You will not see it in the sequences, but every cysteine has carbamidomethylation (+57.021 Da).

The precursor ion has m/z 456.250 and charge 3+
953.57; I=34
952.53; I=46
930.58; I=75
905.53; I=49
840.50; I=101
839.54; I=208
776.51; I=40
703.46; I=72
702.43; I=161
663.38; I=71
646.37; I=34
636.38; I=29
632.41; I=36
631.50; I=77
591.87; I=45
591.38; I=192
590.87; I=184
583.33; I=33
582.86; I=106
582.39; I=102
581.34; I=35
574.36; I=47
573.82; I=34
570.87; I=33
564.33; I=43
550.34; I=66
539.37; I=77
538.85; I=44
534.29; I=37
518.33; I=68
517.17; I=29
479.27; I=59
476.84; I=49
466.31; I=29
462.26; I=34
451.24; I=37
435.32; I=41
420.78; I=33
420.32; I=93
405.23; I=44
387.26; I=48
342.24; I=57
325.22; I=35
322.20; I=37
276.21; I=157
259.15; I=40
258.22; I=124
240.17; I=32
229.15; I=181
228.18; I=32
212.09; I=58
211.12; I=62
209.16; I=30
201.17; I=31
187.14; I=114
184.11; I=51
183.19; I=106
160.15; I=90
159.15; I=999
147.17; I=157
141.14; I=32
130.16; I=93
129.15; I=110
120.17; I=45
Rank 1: SVNNLHALLEEK (high)
Elemental formula: C59H99N17O20; Intensity explained: 51%; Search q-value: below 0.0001; Residues the ladder does not order: S1-V2, A7-L8
What each peak is:
  129.15 y1-H2O
  147.17 y1
  159.15 a2
  187.14 b2
  258.22 y2-H2O
  276.21 y2
  405.23 y3
  420.32 y7++
  476.84 y8++
  518.33 y4
  590.87 y10++
  702.43 y6
  703.46 y6 M+1
  839.54 y7
  840.50 y7 M+1
  952.53 y8
  953.57 y8 M+1

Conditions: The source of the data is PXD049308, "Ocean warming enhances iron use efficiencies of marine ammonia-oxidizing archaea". The sample was prepared from Nitrosopumilus maritimus SCM1. Recorded for this sample: strain: SCM1; material: whole cells; medium: trace metal clean medium with 1 mM ammonia. Digestion protease: trypsin. Spectrometer: Orbitrap Fusion. Fragment masses are of low resolution, good to about 0.5 m/z.